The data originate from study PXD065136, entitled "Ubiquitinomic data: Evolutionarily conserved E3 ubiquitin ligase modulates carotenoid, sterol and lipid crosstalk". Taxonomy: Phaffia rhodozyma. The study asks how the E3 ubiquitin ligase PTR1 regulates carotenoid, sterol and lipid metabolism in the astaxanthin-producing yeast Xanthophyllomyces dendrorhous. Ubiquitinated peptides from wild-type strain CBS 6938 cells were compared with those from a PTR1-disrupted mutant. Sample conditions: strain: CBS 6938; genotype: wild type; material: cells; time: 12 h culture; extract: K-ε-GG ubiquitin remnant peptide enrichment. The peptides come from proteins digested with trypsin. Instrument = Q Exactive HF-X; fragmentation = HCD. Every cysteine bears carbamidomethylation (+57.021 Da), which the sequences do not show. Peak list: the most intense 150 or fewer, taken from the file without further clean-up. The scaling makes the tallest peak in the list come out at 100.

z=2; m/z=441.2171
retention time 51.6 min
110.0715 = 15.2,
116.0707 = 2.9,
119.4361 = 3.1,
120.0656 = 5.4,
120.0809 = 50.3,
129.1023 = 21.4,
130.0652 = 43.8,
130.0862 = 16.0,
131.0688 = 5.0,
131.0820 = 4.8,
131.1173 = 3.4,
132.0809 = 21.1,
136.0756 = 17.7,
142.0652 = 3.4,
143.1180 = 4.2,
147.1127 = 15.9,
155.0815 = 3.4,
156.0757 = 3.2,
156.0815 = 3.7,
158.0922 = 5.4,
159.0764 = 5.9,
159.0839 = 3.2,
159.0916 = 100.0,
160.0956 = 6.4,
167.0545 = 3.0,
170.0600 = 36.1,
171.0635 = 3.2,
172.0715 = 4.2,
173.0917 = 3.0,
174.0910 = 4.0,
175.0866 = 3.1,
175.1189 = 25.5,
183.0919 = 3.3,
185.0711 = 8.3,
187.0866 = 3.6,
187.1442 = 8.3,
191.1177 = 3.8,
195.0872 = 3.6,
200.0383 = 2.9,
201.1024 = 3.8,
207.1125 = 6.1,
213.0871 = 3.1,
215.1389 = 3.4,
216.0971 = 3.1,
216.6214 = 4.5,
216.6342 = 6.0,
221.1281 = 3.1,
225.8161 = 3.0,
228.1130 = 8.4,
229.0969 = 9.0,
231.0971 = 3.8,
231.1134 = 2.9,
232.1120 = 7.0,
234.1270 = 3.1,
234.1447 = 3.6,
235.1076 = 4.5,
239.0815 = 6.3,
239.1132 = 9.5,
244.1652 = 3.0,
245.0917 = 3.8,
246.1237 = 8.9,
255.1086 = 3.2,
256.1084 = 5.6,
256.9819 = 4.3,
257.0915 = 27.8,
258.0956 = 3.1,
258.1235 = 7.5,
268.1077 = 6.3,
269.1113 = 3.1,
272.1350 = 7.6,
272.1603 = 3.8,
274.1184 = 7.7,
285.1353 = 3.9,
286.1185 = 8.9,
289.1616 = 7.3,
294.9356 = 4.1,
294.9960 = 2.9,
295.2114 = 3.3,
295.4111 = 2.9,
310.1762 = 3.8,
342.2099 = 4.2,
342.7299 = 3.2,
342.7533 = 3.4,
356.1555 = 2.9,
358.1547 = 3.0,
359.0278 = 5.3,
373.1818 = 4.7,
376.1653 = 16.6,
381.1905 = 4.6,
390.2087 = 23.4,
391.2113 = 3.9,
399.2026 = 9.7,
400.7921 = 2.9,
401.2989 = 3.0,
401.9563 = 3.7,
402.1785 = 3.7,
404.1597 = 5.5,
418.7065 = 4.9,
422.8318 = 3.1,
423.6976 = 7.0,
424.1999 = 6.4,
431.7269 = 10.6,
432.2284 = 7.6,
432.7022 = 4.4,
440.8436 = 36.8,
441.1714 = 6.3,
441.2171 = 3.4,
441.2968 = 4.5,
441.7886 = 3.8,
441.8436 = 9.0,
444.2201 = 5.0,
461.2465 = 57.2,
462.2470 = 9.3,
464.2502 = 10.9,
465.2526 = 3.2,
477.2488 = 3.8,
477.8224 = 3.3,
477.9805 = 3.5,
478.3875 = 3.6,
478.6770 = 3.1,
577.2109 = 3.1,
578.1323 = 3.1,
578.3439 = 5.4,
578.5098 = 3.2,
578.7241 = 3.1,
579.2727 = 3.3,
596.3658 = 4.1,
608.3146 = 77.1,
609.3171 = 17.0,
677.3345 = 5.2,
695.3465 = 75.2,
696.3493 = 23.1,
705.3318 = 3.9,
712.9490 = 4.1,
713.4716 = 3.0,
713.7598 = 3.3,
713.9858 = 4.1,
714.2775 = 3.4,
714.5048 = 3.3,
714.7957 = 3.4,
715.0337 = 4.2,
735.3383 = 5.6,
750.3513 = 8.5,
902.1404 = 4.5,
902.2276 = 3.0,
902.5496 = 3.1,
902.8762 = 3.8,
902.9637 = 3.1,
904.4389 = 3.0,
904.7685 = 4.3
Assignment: WSFATNR
Confidence: very high, 99%
PTMs: none
Molecular formula: C40H56N12O11
Theoretical neutral mass: 880.4192 Da
Explained intensity: 42%
Bond coverage: 6 of 6
Organism: Phaffia rhodozyma
Precursor neutral mass: 880.420 Da
Stretches of unproven order: none
Interpreted peaks: 120.0809 is F immonium, 155.0815 is int. AT-H2O, 158.0922 is y1-NH3, 159.0916 is W immonium, 160.0956 is W immonium 13C, 173.0917 is int. AT, 175.1189 is y1, 207.1125 is int. SF-CO, 216.0971 is int. TN, 235.1076 is int. SF, 246.1237 is a2, 256.1084 is b2-H2O, 272.1350 is y2-NH3, 274.1184 is b2, 289.1616 is y2, 373.1818 is y3-NH3, 390.2087 is y3, 391.2113 is y3 13C, 432.7022 is p-NH3^2+, 441.2171 is p^2+, 444.2201 is y4-NH3, 461.2465 is y4, 462.2470 is y4 13C, 608.3146 is y5, 609.3171 is y5 13C, 677.3345 is y6-H2O, 695.3465 is y6, 696.3493 is y6 13C